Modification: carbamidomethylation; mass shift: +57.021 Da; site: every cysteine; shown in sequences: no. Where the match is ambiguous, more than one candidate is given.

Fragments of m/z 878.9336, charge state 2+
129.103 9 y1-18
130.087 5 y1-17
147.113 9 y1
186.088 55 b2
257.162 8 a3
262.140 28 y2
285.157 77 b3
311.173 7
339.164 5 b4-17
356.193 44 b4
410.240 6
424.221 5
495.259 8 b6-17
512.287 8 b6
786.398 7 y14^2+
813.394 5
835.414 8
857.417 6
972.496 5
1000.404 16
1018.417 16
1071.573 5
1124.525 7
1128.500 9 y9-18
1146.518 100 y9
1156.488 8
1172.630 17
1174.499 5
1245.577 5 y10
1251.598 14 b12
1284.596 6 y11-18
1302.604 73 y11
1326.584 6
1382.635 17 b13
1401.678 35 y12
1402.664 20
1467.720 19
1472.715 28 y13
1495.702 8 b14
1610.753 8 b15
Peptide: ANVAVGVPYTQEMIDK with a sodium ion in place of a proton (+21.982 Da); the site is not settled, very likely, 90%
Measured neutral mass: 1755.853 Da

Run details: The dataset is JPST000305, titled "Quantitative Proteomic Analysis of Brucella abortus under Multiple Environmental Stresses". The analysed material came from Brucella abortus. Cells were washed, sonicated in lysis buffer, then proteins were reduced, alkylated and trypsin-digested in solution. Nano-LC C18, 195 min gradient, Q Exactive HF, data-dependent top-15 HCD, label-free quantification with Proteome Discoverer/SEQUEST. Sample details: strain: 104-M; material: cells. Proteolysis was carried out with trypsin.